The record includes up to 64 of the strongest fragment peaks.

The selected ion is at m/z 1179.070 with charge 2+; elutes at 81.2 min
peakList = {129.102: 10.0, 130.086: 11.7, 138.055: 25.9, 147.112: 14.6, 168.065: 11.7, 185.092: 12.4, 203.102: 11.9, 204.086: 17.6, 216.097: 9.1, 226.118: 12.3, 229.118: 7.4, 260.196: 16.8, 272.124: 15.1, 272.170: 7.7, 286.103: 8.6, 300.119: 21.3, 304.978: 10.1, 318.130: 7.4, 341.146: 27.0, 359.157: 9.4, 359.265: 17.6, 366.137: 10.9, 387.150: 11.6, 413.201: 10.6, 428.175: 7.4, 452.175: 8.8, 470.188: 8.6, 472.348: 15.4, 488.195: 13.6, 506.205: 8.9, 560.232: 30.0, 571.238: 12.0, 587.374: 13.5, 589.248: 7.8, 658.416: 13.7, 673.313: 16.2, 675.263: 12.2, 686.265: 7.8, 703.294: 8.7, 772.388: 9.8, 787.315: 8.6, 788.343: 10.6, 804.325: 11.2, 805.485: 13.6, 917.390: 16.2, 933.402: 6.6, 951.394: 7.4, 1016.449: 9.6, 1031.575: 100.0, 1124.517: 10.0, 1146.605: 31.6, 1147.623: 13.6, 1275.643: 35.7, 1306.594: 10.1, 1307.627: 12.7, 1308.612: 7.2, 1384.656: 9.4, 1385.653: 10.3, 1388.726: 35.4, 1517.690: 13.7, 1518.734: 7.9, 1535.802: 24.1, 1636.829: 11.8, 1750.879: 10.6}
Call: TTSSETNTFLEDPEFADIVLK - very strong, 99%
Modified residues: none
Molecular formula: C104H161N23O39
Calculated mass: 2356.1322 Da
Bond coverage: 16 of 20
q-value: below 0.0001
From protein: Phosphatidylinositol 4-kinase type 2-beta (Pi4k2b, Q8CBQ5)
Protein positions: 80-100
Species: Mus musculus
Order taken from the database: S3-E5, P13-E14
Fragment ions:
- 129.102: y1-18
- 130.086: y1-17
- 147.112: y1
- 185.092: b2-18
- 203.102: b2
- 216.097: internal TN
- 229.118: internal DI
- 260.196: y2
- 272.124: b3-18
- 300.119: internal SET-18
- 318.130: internal SET
- 359.157: b4-18
- 359.265: y3
- 472.348: y4
- 488.195: b5-18
- 506.205: b5
- 560.232: internal PEFAD
- 587.374: y5
- 589.248: b6-18
- 658.416: y6
- 673.313: internal PEFADI
- 703.294: b7-18
- 805.485: y7
- 951.394: b9-18
- 1031.575: y9
- 1146.605: y10
- 1275.643: y11
- 1388.726: y12
- 1535.802: y13
- 1636.829: y14
- 1750.879: y15

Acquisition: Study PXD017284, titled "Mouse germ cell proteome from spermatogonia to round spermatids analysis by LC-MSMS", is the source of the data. Sample organism: Mus musculus. The sample: material: male germ cells; time: round spermatids; fraction: fraction 1. The digestion used trypsin. Fragmentation by HCD; spectra measured on Q Exactive HF.